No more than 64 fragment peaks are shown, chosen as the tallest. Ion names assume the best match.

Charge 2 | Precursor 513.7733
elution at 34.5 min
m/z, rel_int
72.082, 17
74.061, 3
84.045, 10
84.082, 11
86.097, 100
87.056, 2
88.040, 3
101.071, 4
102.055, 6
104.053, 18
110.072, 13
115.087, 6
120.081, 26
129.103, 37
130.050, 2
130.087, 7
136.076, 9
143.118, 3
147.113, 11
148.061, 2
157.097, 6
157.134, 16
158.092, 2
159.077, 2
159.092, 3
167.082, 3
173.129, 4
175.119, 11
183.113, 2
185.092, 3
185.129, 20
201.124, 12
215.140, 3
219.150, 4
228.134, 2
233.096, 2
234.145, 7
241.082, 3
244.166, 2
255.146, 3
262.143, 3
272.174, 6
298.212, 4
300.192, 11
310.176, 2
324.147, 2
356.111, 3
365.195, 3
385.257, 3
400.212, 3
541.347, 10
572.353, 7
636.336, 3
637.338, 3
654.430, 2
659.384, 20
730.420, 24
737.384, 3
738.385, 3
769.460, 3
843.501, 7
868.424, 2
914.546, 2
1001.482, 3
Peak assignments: no assignments
Peptide: unidentified

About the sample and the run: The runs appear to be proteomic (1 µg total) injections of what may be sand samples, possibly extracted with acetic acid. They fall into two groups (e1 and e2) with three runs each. The proteins were cleaved with trypsin. Fragmentation mode: HCD.